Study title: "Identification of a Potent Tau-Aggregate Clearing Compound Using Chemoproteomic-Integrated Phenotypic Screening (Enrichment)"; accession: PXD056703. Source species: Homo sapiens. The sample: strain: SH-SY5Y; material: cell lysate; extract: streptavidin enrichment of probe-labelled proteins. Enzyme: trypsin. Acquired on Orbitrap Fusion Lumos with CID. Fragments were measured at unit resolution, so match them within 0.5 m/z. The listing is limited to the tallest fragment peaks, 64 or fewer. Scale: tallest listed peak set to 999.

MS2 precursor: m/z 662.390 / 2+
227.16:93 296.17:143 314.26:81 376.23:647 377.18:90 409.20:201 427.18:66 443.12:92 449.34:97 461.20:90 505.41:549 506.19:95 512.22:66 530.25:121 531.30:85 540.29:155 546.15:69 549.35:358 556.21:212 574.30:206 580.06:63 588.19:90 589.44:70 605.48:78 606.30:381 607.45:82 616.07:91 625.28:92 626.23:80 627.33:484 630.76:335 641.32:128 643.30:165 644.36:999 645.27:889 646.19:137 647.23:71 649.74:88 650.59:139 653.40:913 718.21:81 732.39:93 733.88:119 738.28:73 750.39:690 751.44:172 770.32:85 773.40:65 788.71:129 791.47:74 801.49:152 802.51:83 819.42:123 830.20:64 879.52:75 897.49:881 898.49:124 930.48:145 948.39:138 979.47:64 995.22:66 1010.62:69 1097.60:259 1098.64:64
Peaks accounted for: 376.23: y1, 505.41: y2, 606.30: y3, 750.39: y5, 897.49: y6, 449.34: y6 2+, 1010.62: y7, 1097.60: y8, 549.35: y8 2+, 227.16: b2, 314.26: b3, 427.18: b4, 574.30: b5, 819.42: b8, 948.39: b9, 589.44: y3-NH3, 732.39: y5-H2O, 879.52: y6-H2O, 296.17: b3-H2O, 409.20: b4-H2O, 643.30: b6-H2O, 801.49: b8-H2O, 930.48: b9-H2O, 791.47: a8, 653.40: parent-H2O 2+, 377.18: y1 isotope, 607.45: y3 isotope, 751.44: y5 isotope, 802.51: b8-H2O isotope, 898.49: y6 isotope, 1098.64: y8 isotope
Possible sequences:
  IISIFSGTEK[TMT6plex], 99%
Calculated monoisotopic mass: 1322.7649 Da | Share of listed intensity explained: 57% | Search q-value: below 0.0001 | Observed mass: 1322.765 Da | Order taken from the database: S6-G7